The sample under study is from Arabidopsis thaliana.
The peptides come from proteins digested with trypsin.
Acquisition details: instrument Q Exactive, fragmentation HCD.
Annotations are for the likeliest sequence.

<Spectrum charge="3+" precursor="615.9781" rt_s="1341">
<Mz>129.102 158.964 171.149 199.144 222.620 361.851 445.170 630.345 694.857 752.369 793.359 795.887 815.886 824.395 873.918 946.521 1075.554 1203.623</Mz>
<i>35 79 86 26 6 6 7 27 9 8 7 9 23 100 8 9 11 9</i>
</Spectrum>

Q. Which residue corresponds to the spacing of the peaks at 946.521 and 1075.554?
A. Peak-to-peak difference 129.033; matches glutamate (E), residue mass 129.043.

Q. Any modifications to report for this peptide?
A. None to report.

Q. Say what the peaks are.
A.
mz,ion
630.35,y5
946.52,y8 +STK
1075.55,y9 +E
1203.62,y10 +Q
694.86,y12(2+) +NA
752.37,y13(2+) +D
795.89,y14(2+) +S
824.40,y15(2+) +G
199.14,b2 +VV
129.10,y1-18
815.89,y15-17(2+)
171.15,a2

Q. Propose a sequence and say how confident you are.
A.
1. VVGSDNAQESTKPKEEK - confident

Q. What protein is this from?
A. Sister chromatid cohesion protein PDS5 homolog C (PDS5C, Q8GUP3), residues 525 to 541; it is shared, with other genes numbering 1.

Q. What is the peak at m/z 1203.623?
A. mz=1203.623; ion=y10; description=the last 10 residues (QESTKPKEEK), charge 1+